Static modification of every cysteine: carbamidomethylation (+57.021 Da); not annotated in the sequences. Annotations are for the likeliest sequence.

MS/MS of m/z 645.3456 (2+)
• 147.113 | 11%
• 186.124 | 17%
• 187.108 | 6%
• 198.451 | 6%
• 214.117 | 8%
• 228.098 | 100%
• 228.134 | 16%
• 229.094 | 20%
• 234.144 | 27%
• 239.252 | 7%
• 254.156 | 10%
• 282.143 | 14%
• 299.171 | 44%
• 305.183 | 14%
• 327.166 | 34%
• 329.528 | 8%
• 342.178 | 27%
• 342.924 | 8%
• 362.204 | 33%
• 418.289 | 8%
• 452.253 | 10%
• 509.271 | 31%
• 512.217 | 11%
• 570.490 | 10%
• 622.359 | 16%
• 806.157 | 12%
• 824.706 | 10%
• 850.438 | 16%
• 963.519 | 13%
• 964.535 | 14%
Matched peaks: 147.11 [y1+ +K], 234.14 [y2+ +S], 305.18 [y3+ +A], 362.20 [y4+ +G], 509.27 [y5+ +F], 622.36 [y6+ +L], 850.44 [y8+ +NN], 963.52 [y9+ +L], 228.10 [b2+ +[Acetyl]-AN], 327.17 [b3+ +V], 299.17 [a3+], 186.12 [internal-NV-CO], 214.12 [internal-NV], 228.13 [internal-LN], 229.09 [internal-NN], 342.18 [internal-LNN]
Suggested sequence: [Acetyl]-ANVLNNLFGASK 99%
Intensity explained: 76% | From protein: Coiled-coil domain-containing protein 47 (MMYC01_203123, A0A175W7P7) | Species: Madurella mycetomatis | Measured neutral mass: 1288.677 Da

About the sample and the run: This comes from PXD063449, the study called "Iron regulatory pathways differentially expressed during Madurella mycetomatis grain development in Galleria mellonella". Taxon: Madurella mycetomatis. Sample details: strain: MM55; material: mycelia; treatment: iron limitation; time: 7 days; medium: iron-deplete yeast nitrogen base with glucose and glutamine, pH 6.5; extract: SDS lysate, FASP tryptic digest. Digestion protease: trypsin. The spectra come from Q Exactive, and fragmentation was by HCD.